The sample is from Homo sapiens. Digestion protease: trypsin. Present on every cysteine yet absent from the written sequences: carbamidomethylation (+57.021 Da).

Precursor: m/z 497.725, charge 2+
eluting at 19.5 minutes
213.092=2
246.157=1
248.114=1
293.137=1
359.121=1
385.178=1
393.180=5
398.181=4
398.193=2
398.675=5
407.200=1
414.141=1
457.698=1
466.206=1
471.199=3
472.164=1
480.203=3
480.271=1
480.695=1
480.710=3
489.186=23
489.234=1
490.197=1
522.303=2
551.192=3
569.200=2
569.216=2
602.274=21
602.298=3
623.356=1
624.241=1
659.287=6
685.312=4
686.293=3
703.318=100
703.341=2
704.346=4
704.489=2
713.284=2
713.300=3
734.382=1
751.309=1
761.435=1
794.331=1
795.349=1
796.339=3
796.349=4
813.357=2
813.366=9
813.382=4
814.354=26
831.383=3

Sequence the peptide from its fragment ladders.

Taking the precursor at m/z 497.725 with its charge of 2+, we get a neutral mass of 993.435 Da.

y ladder, starting at 19.018 for water plus a proton, read from the C-terminus:
y2 246.157: +227.139 = a gap that may be A + R, or L/I + N, or Q + V (this step gives no order)
y3 489.186: +243.029 = Y(+79.97)
y4 602.274: +113.088 = L/I
y5 703.318: +101.044 = T
y6 831.383: +128.065 = Q
Final y -> MH+: 163.06 = Y

Together the steps give YQTLY(ph)<227.139>, with each open stretch written as its mass. L = Leu or Ile.

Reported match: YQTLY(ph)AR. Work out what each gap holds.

227.139: AR, 227.138 by calculation
The whole peptide comes to 993.432 Da, against 993.435 measured.

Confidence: 0.99
Fragment ions: 703.318: y5, 814.354: y6-NH3, 489.186: y3, 602.274: y4, 813.366: y6-H2O, 393.180: b3, 685.312: y5-H2O, 686.293: y5-NH3, 831.383: y6, 489.234: b4-NH3, 246.157: y2, 472.164: y3-NH3